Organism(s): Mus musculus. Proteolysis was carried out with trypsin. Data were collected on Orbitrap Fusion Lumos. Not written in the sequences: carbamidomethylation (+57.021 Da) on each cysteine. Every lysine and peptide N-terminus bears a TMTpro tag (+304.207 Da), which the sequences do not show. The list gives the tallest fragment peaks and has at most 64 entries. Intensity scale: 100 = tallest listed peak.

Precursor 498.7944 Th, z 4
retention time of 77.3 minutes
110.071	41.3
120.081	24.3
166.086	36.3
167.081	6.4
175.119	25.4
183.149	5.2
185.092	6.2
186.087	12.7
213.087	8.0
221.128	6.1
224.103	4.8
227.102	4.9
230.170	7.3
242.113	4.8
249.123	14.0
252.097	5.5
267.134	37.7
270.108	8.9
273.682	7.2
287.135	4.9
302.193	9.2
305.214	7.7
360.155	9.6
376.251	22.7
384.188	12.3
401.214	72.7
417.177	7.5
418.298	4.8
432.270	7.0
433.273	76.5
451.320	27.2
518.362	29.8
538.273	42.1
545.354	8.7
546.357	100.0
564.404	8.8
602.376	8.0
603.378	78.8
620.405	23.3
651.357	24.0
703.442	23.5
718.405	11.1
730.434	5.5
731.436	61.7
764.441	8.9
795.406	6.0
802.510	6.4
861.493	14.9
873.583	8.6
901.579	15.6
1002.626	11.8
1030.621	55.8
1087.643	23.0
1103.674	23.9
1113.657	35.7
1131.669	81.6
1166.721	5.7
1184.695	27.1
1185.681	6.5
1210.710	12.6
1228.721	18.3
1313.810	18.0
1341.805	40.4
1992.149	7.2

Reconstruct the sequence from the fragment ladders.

Charge 4+ and m/z 498.7944 put the neutral mass of the precursor at 1991.148 Da.

The y-ion series, read from the C-terminus, with a start of 19.018 (water plus a proton):
y1 175.119: +156.101 = R
y3 401.214: +226.095 = tentatively E + P, order unknown
y4 538.273: +137.059 = H
y5 651.357: +113.084 = L/I
y6 764.441: +113.084 = L/I
y7 861.493: +97.052 = P
Last y ion to whole peptide (MH+): 1130.66 = residues left unassigned

Beginning at a proton (1.007), read the b ions from the N-terminus:
b1 418.298: +417.291 = L/I with the terminal +304.21
b3 703.442: +285.144 = tentatively E + R, or V + W, order unknown
b4 802.510: +99.068 = V
b5 901.579: +99.069 = V
b6 1030.621: +129.042 = E
b7 1131.669: +101.048 = T
b8 1228.721: +97.052 = P
b9 1341.805: +113.084 = L/I

So far the sequence reads L<gap 285.144>VVETPLLH<gap 226.095>R, with masses in place of the unread parts. Each L may be isoleucine.

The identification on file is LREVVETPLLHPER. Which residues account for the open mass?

285.144: RE, 285.144 by calculation
226.095: PE, 226.095 by calculation
Peptide mass: 1991.149 Da (calculated).

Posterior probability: 99%
Interpreted peaks:
y(1): 175.119
y(3): 401.214
y(4): 538.273
y(5): 651.357
y(6): 764.441
y(7): 861.493
b(1): 418.298
b(3): 703.442
b(4): 802.510
b(5): 901.579
b(6): 1030.621
b(7): 1131.669
b(8): 1228.721
b(9): 1341.805
y(2)-NH3: 287.135
y(3)-NH3: 384.188
b(7)-H2O: 1113.657
b(8)-H2O: 1210.710
a(5): 873.583
a(6): 1002.626
a(7): 1103.674
a(9): 1313.810
p: 1992.149
immonium H: 110.071
tag ion: 305.214